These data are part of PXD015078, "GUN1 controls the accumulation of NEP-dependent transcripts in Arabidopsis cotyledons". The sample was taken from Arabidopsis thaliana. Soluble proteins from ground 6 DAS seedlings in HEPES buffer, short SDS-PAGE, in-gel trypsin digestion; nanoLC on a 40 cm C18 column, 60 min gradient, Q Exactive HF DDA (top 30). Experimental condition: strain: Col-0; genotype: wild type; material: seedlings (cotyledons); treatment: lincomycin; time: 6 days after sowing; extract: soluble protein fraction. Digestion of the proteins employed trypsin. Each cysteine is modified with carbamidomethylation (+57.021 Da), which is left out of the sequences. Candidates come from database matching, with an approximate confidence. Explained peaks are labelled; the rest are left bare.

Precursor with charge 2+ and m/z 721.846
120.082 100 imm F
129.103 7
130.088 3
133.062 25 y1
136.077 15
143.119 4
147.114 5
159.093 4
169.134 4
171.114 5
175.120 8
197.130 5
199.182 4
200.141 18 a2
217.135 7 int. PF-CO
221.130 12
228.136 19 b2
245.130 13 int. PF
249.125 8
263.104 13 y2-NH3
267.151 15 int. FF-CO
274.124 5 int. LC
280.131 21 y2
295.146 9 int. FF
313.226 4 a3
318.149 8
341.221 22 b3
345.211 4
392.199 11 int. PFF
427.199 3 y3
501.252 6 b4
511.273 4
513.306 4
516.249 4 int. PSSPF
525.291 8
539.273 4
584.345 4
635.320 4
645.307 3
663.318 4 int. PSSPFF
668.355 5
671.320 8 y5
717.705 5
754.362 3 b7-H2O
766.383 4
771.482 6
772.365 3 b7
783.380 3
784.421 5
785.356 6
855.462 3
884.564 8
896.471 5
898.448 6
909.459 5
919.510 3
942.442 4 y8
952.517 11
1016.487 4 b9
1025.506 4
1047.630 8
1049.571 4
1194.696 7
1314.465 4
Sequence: NLLCPSSPFFFN 99%
Elemental formula: C68H95N15O18S | Calculated mass: 1441.6700 Da | Explained intensity: 58% | Protein match: UDP-arabinopyranose mutase 2 (RGP2, Q9LFW1) | Protein positions: 133-144 | Taxon: Arabidopsis thaliana | Measured neutral mass: 1441.677 Da | Specificity: one end was not made by the enzyme | Order taken from the database: N1-L2, P5-S7, P8-F9